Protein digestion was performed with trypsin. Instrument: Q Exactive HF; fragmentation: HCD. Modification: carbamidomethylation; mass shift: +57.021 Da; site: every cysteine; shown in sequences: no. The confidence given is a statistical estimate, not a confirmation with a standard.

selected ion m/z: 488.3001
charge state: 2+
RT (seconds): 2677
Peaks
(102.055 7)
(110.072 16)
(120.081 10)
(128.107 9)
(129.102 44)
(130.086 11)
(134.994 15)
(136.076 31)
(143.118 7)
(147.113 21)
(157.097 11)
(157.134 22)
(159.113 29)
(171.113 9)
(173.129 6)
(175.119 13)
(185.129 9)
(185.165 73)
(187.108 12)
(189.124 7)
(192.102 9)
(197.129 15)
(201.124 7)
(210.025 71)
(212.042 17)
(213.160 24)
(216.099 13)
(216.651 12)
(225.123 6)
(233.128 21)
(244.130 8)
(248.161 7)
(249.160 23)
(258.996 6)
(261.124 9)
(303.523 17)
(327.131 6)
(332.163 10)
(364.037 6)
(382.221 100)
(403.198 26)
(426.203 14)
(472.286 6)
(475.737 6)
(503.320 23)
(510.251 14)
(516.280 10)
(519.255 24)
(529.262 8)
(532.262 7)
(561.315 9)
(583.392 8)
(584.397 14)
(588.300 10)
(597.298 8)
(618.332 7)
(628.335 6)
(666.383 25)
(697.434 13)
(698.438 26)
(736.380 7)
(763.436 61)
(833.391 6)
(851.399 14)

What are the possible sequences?
VLPYAAITK
ID confidence: secure

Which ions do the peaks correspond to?
129.10 -> y1-H2O, 130.09 -> y1-NH3, 136.08 -> immonium Y, 147.11 -> y1, 185.17 -> a2, 213.16 -> b2, 248.16 -> y2, 332.16 -> int(PYA), 382.22 -> y7++, 403.20 -> int(PYAA), 503.32 -> y5, 516.28 -> int(PYAAI), 666.38 -> y6, 763.44 -> y7

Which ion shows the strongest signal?
The peak at m/z 382.221 belongs to y7++, i.e. the last 7 residues (PYAAITK), charge 2+.

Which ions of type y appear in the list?
y1, y2, y5, y6 and y7.

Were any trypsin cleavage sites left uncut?
Missed cleavages: none.